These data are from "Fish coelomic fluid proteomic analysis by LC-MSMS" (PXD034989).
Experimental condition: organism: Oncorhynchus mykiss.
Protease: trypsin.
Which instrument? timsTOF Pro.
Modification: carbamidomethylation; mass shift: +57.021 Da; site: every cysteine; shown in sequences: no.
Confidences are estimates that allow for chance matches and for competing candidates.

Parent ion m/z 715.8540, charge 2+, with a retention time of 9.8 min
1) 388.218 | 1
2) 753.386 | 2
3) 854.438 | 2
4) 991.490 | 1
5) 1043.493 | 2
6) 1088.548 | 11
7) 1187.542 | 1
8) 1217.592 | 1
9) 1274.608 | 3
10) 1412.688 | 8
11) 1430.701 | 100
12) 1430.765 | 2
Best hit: RSMQLEEEPSPK
Confidence in the match: 60%
Runners-up: none close
Peak annotations:
1) 388.218 | 1 (unassigned)
2) 753.386 | 2 (unassigned)
3) 854.438 | 2 (unassigned)
4) 991.490 | 1 (unassigned)
5) 1043.493 | 2 (unassigned)
6) 1088.548 | 11 (unassigned)
7) 1187.542 | 1 (b10)
8) 1217.592 | 1 (unassigned)
9) 1274.608 | 3 (y11)
10) 1412.688 | 8 (unassigned)
11) 1430.701 | 100 (precursor)
12) 1430.765 | 2 (unassigned)